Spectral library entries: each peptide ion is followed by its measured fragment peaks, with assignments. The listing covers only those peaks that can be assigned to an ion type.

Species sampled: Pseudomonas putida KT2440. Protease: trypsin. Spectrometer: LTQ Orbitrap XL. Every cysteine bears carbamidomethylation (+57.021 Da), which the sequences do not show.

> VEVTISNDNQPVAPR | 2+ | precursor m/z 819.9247
```
{175.119, 18} [y1]
{201.123, 45} [a2]
{229.118, 68} [b2]
{272.171, 52} [y2]
{328.186, 5} [b3]
{343.209, 30} [y3]
{411.222, 19} [b4-H2O]
{429.232, 11} [b4]
{539.328, 57} [y5]
{1010.509, 19} [y9]
{1097.531, 100} [y10]
{1210.607, 25} [y11]
{1311.654, 24} [y12]
```
Assignment confidence: 0.99